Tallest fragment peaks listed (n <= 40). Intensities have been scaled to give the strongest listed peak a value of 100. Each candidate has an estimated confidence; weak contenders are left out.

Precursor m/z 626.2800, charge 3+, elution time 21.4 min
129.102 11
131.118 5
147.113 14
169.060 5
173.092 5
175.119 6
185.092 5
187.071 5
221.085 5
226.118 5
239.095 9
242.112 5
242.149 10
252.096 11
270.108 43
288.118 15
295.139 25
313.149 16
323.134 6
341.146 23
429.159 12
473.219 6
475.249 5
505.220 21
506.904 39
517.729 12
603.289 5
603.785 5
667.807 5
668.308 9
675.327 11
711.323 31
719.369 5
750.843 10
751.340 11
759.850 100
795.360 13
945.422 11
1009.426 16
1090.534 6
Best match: EGTAPSEN[Deamidated]GETKAEEAQK (good, 90%)
Chemical formula: C75H121N21O35 | Monoisotopic mass: 1875.8334 Da | Precursor error: -8.1 ppm | Backbone bonds with an ion: 10 of 17 | Protein: High mobility group nucleosome-binding domain-containing protein 3 (HMGN3, Q15651) | Protein positions: 73-90 | Observed mass: 1875.818 Da | Stretches of unproven order: E1-G2, G9-K12, A13-E14, E15-Q17
Interpreted peaks:
  129.102 y1-H2O
  147.113 y1
  169.060 b2-H2O
  173.092 int(TA)
  185.092 int(PS)
  187.071 b2
  270.108 b3-H2O
  288.118 b3
  341.146 b4-H2O
  429.159 int(PSEN[Deamidated])
  475.249 y4
  603.289 y11^2+
  603.785 y11^2+ isotope
  667.807 y12^2+
  675.327 y6
  711.323 y13^2+
  750.843 y14-H2O^2+
  751.340 y14-NH3^2+
  759.850 y14^2+
  795.360 y15^2+
  1090.534 y10

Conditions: organism=Homo sapiens. Sample conditions: material: erythroid cells differentiated from umbilical cord blood; fraction: SCX fraction 1; method: label-free, Q Exactive. Enzyme: trypsin. Fragmentation: HCD.